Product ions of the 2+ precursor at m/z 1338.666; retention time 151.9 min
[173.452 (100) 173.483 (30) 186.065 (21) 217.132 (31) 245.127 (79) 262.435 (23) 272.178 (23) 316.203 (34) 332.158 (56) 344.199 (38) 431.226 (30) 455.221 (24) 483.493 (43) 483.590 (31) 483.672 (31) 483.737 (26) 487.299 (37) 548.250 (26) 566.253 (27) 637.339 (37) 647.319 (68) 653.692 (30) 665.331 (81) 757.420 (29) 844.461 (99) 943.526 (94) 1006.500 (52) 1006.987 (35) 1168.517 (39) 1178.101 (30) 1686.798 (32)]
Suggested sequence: SFSPFVPLDEEEEQVVSQAAQAIR, probability 90%
Mods: none | Calculated monoisotopic mass: 2675.3079 Da | Explained intensity: 61% | Bonds covered: 8 of 23 | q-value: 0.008 | Protein: Aldo/keto reductase (ABID13_001938, A0AA41K4Z3) | Protein positions: 265-288 | Organism: Enterocloster citroniae
Explained peaks: internal PF-CO = 217.132; internal PF = 245.127; internal FSP = 332.158; internal PFV = 344.199; internal SPFV = 431.226; y4 = 487.299; b5-H2O = 548.250; b5 = 566.253; b6-H2O = 647.319; b6 = 665.331; y7 = 757.420; y8 = 844.461; y9 = 943.526; y18²⁺ = 1006.500; y21²⁺ = 1178.101; y15 = 1686.798

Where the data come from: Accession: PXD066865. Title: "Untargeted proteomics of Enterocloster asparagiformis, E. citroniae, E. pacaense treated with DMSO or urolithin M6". Conditions of this sample: material: cell lysate; treatment: vehicle (DMSO); time: 4 h. Protein digestion was performed with trypsin. MS/MS acquired on Orbitrap Fusion.